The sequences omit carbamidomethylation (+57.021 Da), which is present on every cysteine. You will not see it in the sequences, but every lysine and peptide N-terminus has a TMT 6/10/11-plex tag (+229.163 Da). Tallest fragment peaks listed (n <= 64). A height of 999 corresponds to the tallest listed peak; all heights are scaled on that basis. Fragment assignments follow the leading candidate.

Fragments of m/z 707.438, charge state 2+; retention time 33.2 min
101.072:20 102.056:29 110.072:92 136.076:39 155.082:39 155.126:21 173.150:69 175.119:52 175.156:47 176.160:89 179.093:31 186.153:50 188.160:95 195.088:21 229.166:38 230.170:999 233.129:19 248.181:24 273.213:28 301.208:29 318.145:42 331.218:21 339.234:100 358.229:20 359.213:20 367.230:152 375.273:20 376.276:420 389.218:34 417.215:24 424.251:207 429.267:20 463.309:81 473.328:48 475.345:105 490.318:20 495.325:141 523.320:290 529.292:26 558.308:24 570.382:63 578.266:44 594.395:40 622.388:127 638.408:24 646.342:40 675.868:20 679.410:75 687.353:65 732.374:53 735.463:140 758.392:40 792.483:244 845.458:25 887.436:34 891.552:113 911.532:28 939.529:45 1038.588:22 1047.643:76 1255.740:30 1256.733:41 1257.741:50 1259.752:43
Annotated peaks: {"230.170": "whole tag", "376.276": "y1+", "523.320": "b3+", "792.483": "y5+", "424.251": "b2+", "367.230": "b1+", "495.325": "a3+", "735.463": "y4+", "622.388": "b4+", "891.552": "y6+", "475.345": "y2+", "339.234": "a1+", "110.072": "imm(H)", "1047.643": "y8+", "679.410": "b5+", "939.529": "b7+", "318.145": "internal-GPY", "594.395": "a4+", "155.082": "internal-GP", "136.076": "imm(Y)", "911.532": "a7+", "638.408": "y3+", "417.215": "internal-VGPY", "1038.588": "b8+"}
Best hit: HGVVGPYVK
Est. probability: 99%
Not ruled out: none in contention
Formula: C61[13C]8H110N14[15N]2O15 | Calculated monoisotopic mass: 1412.8546 Da | Matched intensity: 70% | Backbone bonds with an ion: 8 of 8 | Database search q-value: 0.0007 | Protein match: Phosphoglucomutase-1 (Pgm1, Q9D0F9) | Position in protein: 226-234 | Taxon: Mus musculus | Termini: one end was not made by the enzyme | Residues the ladder does not order: none

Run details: The specimen is from Mus musculus. The sample: material: skeletal muscle. The digest was prepared with trypsin. MS instrument: Q Exactive HF.